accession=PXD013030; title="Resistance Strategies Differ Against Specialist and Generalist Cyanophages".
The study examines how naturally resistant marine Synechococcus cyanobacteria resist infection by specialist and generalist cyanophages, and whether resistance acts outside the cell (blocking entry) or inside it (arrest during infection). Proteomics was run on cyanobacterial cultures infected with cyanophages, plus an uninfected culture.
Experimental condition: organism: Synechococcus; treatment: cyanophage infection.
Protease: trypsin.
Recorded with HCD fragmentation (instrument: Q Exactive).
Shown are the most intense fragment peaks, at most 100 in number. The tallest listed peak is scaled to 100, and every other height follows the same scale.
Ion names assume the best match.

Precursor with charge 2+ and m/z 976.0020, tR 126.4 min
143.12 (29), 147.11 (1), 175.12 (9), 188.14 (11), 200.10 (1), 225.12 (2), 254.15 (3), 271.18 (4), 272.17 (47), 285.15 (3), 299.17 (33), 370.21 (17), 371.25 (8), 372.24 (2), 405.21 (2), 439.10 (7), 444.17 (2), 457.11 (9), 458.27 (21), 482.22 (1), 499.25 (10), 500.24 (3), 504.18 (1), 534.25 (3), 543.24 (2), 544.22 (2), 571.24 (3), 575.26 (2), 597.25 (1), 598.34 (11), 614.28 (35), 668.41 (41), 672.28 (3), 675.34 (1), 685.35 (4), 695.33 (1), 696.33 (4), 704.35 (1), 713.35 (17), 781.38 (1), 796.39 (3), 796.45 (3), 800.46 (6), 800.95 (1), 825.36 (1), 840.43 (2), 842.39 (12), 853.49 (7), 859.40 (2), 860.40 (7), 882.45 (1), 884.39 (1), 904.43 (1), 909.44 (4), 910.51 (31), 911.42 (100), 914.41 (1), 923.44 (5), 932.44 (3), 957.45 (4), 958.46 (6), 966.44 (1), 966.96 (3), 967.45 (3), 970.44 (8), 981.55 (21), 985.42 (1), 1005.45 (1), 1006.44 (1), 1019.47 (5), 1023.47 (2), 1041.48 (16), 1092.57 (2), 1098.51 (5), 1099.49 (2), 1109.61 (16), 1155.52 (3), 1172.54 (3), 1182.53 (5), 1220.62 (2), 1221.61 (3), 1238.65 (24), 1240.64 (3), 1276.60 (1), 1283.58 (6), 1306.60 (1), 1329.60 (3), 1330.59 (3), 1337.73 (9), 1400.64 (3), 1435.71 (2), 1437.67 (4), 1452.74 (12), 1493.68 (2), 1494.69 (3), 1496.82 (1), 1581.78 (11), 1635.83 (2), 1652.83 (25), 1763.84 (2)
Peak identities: 272.17: y2; 668.41: y6; 614.28: b5; 299.17: b2; 910.51: y9; 143.12: a1; 1652.83: y16; 1238.65: y12; 458.27: y4; 981.55: y10; 713.35: b6; 370.21: b3; 1041.48: b9; 1109.61: y11; 1452.74: y14; 842.39: b7; 1581.78: y15; 499.25: b4; 175.12: y1; 1337.73: y13; 371.25: y3; 970.44: b8; 853.49: y8; 1283.58: b12; 1098.51: b10; 685.35: a6; 271.18: a2; 696.33: b6-NH3; 1155.52: b11; 1221.61: y12-NH3; 1763.84: y17-NH3; 1435.71: y14-NH3; 1023.47: b9-H2O; 444.17: int. QAED; 695.33: b6-H2O; 597.25: b5-NH3; 825.36: b7-NH3; 482.22: b4-NH3; 200.10: int. QA
Leading candidate: [+57.0215]-IQAEDVEQAGGQPISVPR (confidence 55%)
Precursor neutral mass: 1949.989 Da